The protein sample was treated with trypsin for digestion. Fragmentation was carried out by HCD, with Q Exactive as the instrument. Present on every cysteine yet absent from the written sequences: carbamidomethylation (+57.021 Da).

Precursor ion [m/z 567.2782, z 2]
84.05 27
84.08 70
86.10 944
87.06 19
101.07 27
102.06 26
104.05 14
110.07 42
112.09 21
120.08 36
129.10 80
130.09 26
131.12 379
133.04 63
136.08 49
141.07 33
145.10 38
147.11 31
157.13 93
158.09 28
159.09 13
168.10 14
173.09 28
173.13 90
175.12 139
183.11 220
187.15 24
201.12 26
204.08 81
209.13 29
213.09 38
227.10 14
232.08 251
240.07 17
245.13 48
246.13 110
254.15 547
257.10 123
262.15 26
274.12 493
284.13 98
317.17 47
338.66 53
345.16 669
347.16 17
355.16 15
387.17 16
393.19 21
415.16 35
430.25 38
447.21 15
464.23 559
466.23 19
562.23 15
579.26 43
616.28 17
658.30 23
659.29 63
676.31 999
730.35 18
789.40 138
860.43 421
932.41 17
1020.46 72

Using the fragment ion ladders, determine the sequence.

A precursor at m/z 567.2782 with charge 2+ means a neutral mass of 1132.542 Da.

y series | from C-terminus | start H2O + H+ (19.018):
y1 175.12: +156.10 = R
y2 262.15: +87.03 = S
y3 393.19: +131.04 = M
y4 464.23: +71.04 = A
y5 579.26: +115.03 = D
y6 676.31: +97.05 = P
y7 789.40: +113.09 = L/I
y8 860.43: +71.03 = A
y9 1020.46: +160.03 = C(+57.02)
Last y -> MH+ (whole peptide): 113.09 = L/I

Reading from the N-terminal end, the b series starts at a proton (1.007):
b2 274.12: +273.11 = possibly C(+57.02) + L/I, or S + W
b3 345.16: +71.04 = A

The spectrum matches ICAIPDAMSR, whose calculated mass is 1132.537 Da. Note that the steps do not separate L from I.

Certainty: secure
Ion assignments: [(86.10, "immonium L/I"), (104.05, "immonium M"), (112.09, "immonium R-NH3"), (133.04, "immonium C(cam)"), (158.09, "y1-NH3"), (175.12, "y1"), (204.08, "int(CA-CO)"), (213.09, "int(PD)"), (232.08, "int(CA)"), (245.13, "y2-NH3"), (246.13, "a2"), (262.15, "y2"), (274.12, "b2"), (284.13, "int(PDA)"), (317.17, "a3"), (338.66, "y6++"), (345.16, "b3"), (393.19, "y3"), (415.16, "int(PDAM)"), (447.21, "y4-NH3"), (464.23, "y4"), (562.23, "y5-NH3"), (579.26, "y5"), (658.30, "y6-H2O"), (659.29, "y6-NH3"), (676.31, "y6"), (789.40, "y7"), (860.43, "y8"), (1020.46, "y9")]